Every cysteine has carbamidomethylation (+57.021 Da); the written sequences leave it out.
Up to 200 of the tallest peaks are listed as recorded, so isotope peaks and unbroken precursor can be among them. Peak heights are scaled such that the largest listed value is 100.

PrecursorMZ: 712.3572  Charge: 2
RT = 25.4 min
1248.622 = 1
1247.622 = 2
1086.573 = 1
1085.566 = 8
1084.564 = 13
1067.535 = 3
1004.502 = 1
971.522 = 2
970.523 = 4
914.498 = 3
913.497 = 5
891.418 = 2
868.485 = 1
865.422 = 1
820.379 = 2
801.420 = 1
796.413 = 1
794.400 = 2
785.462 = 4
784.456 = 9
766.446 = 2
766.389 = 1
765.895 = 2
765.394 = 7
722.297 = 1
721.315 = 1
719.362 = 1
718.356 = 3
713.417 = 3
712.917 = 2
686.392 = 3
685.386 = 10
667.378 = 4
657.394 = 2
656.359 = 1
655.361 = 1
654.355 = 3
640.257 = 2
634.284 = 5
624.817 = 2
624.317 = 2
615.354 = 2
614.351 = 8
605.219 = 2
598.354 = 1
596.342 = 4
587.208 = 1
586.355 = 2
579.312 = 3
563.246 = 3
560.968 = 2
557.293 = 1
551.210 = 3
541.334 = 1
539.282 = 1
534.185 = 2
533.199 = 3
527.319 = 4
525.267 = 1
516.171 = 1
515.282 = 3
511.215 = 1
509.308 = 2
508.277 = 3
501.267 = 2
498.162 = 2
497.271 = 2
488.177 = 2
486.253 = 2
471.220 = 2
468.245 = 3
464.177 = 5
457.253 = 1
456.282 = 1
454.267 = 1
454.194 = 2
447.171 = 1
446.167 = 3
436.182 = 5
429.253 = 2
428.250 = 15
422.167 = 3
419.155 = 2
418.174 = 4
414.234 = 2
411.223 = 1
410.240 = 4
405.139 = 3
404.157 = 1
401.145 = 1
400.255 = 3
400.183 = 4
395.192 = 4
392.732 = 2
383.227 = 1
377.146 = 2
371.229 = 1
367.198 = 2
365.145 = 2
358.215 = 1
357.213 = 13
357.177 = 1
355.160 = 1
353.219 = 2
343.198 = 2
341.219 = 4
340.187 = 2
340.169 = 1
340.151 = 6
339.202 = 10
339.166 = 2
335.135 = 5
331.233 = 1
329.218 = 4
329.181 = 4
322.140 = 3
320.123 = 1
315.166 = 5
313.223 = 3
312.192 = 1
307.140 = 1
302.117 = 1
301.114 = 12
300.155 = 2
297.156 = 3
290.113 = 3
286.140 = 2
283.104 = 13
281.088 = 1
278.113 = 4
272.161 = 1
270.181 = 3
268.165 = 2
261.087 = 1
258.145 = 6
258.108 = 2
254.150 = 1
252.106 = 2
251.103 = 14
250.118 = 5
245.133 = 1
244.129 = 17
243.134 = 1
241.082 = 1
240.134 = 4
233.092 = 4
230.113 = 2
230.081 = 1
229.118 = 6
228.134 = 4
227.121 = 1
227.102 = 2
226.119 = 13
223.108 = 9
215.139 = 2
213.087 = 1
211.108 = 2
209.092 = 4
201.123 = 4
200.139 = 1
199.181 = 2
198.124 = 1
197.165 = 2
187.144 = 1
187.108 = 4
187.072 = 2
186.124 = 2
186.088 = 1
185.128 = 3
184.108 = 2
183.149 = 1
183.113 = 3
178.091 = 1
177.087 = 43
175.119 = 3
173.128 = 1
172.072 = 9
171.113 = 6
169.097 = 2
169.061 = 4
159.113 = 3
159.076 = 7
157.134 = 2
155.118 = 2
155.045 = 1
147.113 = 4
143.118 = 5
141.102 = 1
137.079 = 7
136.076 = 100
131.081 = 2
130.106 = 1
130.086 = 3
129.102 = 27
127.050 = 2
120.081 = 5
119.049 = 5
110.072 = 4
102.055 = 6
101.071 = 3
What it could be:
1) DKIASVAVEGNYSA: 99%
Modifications: none | Elemental formula: C61H98N16O23 | Error: +0.5 ppm | Backbone bonds with an ion: 11 of 13 | Taxon: Roseburia intestinalis | Measured neutral mass: 1422.700 Da | Residues whose order the peaks leave open: D1-K2, S13-A14
Annotation: 177.087: y2 | 340.151: y3 | 454.194: y4 | 511.215: y5 | 640.257: y6 | 244.129: b2 | 357.213: b3 | 428.250: b4 | 515.282: b5 | 614.351: b6 | 685.386: b7 | 343.198: b7 2+ | 784.456: b8 | 392.732: b8 2+ | 913.497: b9 | 457.253: b9 2+ | 970.523: b10 | 1084.564: b11 | 1247.622: b12 | 624.317: b12 2+ | 159.076: y2-H2O | 322.140: y3-H2O | 436.182: y4-H2O | 721.315: y7-H2O | 722.297: y7-NH3 | 891.418: y9-H2O | 226.119: b2-H2O | 227.102: b2-NH3 | 339.202: b3-H2O | 340.187: b3-NH3 | 410.240: b4-H2O | 411.223: b4-NH3 | 497.271: b5-H2O | 596.342: b6-H2O | 667.378: b7-H2O | 766.446: b8-H2O | 1067.535: b11-NH3 | 329.218: a3 | 400.255: a4 | 586.355: a6 | 657.394: a7 | 143.118: VA-CO internal | 157.134: IA-CO internal | 159.113: SV-CO internal | 169.061: EG-H2O internal | 169.097: SV-H2O internal | 171.113: VA internal | 172.072: GN internal | 185.128: IA internal | 187.072: EG internal | 187.108: SV internal | 201.123: VE-CO internal | 211.108: VE-H2O internal | 223.108: YS-CO internal | 229.118: VE internal | 233.092: YS-H2O internal | 240.134: ASV-H2O internal | 250.118: NY-CO internal | 251.103: YS internal | 254.150: IAS-H2O internal | 258.145: ASV internal | 270.181: VAV internal | 272.161: IAS internal | 278.113: NY internal | 283.104: EGN-H2O internal | 286.140: VEG internal | 300.155: AVE internal | 301.114: EGN internal | 313.223: KIA internal | 329.181: ASVA internal | 335.135: GNY internal | 357.177: AVEG internal | 365.145: NYS internal | 371.229: IASV internal | 400.183: VEGN internal | 422.167: GNYS internal | 464.177: EGNY internal | 102.055: immonium E | 136.076: immonium Y | 137.079: immonium Y iso1 | 178.091: y2 iso1 | 227.121: b2-H2O iso1 | 245.133: b2 iso1 | 252.106: YS internal iso1 | 302.117: EGN internal iso1 | 358.215: b3 iso1 | 429.253: b4 iso1 | 615.354: b6 iso1 | 624.817: b12 2+ iso1 | 686.392: b7 iso1 | 785.462: b8 iso1 | 914.498: b9 iso1 | 971.522: b10 iso1 | 1085.566: b11 iso1 | 1086.573: b11 iso2 | 1248.622: b12 iso1

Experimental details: Source organism: Roseburia intestinalis L1-82. Peptides were produced with trypsin as the protease. Run on Q Exactive, fragmented with HCD.